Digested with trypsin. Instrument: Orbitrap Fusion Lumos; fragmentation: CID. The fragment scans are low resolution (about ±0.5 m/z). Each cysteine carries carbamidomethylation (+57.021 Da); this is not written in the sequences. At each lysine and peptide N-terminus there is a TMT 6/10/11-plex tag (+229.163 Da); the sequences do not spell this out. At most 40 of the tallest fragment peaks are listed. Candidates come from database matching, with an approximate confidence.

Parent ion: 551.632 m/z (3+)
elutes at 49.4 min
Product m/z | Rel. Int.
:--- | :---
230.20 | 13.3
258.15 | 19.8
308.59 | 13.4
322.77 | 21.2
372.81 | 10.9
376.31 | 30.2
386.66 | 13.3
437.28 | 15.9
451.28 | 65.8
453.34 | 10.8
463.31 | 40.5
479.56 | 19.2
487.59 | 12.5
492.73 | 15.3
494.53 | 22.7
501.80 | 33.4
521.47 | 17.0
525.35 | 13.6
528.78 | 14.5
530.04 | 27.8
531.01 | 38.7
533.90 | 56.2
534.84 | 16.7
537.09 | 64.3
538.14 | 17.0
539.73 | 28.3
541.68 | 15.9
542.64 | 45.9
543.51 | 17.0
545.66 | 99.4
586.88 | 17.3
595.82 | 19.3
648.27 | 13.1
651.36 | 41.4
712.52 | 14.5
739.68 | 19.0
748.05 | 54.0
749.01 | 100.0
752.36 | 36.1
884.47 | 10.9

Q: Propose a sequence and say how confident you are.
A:
1) REEQETTSSK | high, 99%

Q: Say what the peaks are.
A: {"prec-H2O+++": 545.66, "b5++": 451.28, "y4+": 651.36, "y2+": 463.31, "y5+": 752.36, "b6++": 501.80, "y1+": 376.31, "b3++": 322.77, "b2++": 258.15, "b8++": 595.82, "b8-H2O++": 586.88, "b6-H2O++": 492.73, "b4++": 386.66}

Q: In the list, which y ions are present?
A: y1, y2, y4 and y5.